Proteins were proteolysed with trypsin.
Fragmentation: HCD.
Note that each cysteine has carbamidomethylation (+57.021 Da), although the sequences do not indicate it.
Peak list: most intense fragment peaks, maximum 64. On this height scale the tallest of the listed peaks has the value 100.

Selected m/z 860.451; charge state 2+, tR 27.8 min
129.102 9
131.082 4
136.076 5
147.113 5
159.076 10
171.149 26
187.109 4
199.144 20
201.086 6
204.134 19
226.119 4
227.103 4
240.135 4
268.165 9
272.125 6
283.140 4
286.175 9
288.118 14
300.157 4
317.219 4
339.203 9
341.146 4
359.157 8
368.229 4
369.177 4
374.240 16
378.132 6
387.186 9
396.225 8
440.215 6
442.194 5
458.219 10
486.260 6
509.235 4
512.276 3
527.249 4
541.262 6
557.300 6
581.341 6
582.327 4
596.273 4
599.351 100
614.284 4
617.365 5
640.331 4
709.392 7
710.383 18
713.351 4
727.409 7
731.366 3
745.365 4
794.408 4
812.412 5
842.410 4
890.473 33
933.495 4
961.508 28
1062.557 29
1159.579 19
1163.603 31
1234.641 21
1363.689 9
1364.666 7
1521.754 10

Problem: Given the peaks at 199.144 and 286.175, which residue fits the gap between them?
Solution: The step is 87.031; serine (S) has residue mass 87.032 and matches it.

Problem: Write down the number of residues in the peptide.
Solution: 17 residues.

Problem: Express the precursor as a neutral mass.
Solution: 1718.887 Da = 2 × (m/z − 1.00728).

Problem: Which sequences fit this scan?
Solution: VVSAEATTAYQPQGLGK [99%]

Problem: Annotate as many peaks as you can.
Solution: 129.102 is y1-H2O+; 131.082 is internal SA-CO; 136.076 is imm. Y; 147.113 is y1+; 159.076 is internal SA; 171.149 is a2+; 187.109 is y2-NH3+; 199.144 is b2+; 201.086 is internal AE; 204.134 is y2+; 226.119 is internal QP; 268.165 is b3-H2O+; 272.125 is internal AEA; 283.140 is internal PQG; 286.175 is b3+; 288.118 is internal SAE; 317.219 is y3+; 339.203 is b4-H2O+; 359.157 is internal SAEA; 374.240 is y4+; 387.186 is internal VSAE; 396.225 is internal PQGL; 486.260 is b5+; 582.327 is y6-NH3+; 599.351 is y6+; 640.331 is b7-H2O+; 710.383 is y7-NH3+; 727.409 is y7+; 812.412 is b9-H2O+; 890.473 is y8+; 961.508 is y9+; 1062.557 is y10+; 1163.603 is y11+; 1234.641 is y12+; 1363.689 is y13+; 1521.754 is y15+

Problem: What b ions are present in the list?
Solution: b2, b3 and b5.